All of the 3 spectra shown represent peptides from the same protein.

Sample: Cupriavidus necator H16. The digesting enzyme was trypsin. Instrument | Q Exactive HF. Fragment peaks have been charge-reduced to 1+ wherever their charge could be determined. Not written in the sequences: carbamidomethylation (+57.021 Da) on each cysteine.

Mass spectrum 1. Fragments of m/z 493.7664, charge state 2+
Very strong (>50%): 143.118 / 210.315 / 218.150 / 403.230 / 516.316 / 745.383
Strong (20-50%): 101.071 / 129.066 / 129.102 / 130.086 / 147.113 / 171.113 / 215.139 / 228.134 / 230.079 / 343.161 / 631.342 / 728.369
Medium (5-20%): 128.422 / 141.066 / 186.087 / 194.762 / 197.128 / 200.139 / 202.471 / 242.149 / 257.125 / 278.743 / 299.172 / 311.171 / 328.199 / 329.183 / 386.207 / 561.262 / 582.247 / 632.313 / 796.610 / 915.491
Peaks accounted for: y(1) +K (147.11) | y(2) +A (218.15) | y(4) +GQ (403.23) | y(5) +L (516.32) | y(6) +D (631.34) | y(7) +N (745.38) | y(9) +GL (915.49) | b(2) +AG (129.07) | b(3) +L (242.15) | y(1)-H2O (129.10) | y(1)-NH3 (130.09) | y(2)-H2O (200.14) | y(3)-H2O (328.20) | y(3)-NH3 (329.18) | y(4)-NH3 (386.21) | a(2) (101.07) | internal GL-CO (143.12) | internal GL (171.11) | internal GQ (186.09) | internal LN (228.13) | internal ND (230.08) | internal GQA (257.13) | internal LGQ (299.17) | internal LND (343.16)
Plausible peptides:
* AGLNDLGQAK	99%

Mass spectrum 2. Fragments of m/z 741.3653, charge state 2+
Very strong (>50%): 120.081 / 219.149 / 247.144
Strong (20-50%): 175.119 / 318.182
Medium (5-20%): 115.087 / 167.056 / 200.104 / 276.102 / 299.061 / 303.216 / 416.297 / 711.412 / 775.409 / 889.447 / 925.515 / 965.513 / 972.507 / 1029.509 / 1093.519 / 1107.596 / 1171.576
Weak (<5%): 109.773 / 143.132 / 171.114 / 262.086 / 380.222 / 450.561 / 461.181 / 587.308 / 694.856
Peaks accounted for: y(1) +R (175.12) | y(2) +K (303.22) | y(3) +L (416.30) | y(6) +PM[Oxidation]D (775.41) | y(7) +N (889.45) | y(9) +GM[Oxidation] (1093.52) | b(2) +FV (247.14) | b(3) +A (318.18) | y(6)-CH4SO (711.41) | y(9)-CH4SO (1029.51) | a(2) (219.15) | internal VA (171.11) | internal AAG (200.10) | internal M[Oxidation]N (262.09) | internal AGM[Oxidation] (276.10) | imm F (120.08)
Plausible peptides:
* FVAAGM[Oxidation]NPM[Oxidation]DLKR	99%

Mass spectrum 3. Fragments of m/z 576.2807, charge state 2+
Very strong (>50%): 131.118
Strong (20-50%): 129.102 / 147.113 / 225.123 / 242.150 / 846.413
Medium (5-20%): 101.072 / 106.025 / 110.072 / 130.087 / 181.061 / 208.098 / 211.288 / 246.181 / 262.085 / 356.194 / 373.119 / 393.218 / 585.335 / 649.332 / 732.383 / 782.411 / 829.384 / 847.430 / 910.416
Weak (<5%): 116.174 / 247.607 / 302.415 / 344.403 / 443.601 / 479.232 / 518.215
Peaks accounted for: y(1) +K (147.11) | y(2) +V (246.18) | y(3) +M[Oxidation] (393.22) | y(6) +GAQ (649.33) | y(8) +NM[Oxidation] (910.42) | b(2) +LQ (242.15) | b(3) +N (356.19) | y(1)-H2O (129.10) | y(1)-NH3 (130.09) | y(6)-CH4SO (585.34) | y(8)-CH4SO (846.41) | b(2)-NH3 (225.12) | imm Q (101.07)
Plausible peptides:
* LQNM[Oxidation]GAQM[Oxidation]VK	99%

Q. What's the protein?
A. Chaperonin GroEL (groEL, Q0KDR7).

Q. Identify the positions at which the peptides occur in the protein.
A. LQNMGAQMVK (66-75), FVAAGMNPMDLKR (106-118), AGLNDLGQAK (312-321).

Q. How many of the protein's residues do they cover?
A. Coverage = 33/547 residues = 6%.